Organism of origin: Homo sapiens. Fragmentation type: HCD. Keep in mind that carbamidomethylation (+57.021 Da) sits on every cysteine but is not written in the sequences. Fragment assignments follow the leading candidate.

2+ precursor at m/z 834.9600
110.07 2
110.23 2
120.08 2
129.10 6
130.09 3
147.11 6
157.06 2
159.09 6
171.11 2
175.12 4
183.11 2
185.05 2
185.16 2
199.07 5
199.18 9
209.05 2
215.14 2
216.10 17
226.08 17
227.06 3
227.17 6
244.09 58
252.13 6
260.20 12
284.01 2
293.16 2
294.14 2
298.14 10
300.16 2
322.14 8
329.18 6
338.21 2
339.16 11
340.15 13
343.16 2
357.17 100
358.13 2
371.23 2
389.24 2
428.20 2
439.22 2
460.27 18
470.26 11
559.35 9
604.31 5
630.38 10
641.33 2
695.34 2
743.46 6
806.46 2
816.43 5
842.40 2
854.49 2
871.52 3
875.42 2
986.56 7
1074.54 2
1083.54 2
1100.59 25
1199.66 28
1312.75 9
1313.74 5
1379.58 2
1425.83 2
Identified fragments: 147.11 is y1 +K | 260.20 is y2 +L | 389.24 is y3 +E | 460.27 is y4 +A | 559.35 is y5 +V | 630.38 is y6 +A | 743.46 is y7 +L | 871.52 is y8 +Q | 986.56 is y9 +D | 1100.59 is y10 +N | 1199.66 is y11 +V | 1312.75 is y12 +I | 1425.83 is y13 +L | 244.09 is b2 +NE | 357.17 is b3 +L | 470.26 is b4 +I | 129.10 is y1-H2O | 130.09 is y1-NH3 | 371.23 is y3-H2O | 854.49 is y8-NH3 | 226.08 is b2-H2O | 227.06 is b2-NH3 | 339.16 is b3-H2O | 340.15 is b3-NH3 | 216.10 is a2 | 329.18 is a3 | 171.11 is int AV | 199.18 is int LI-CO | 227.17 is int LI | 300.16 is int VAE | 358.13 is int NDQ
Match: NELIVNDQLAVAELK (secure)
Mods: none | Chemical formula: C73H125N19O25 | Protein match: RWD domain-containing protein 2B (RWDD2B, P57060)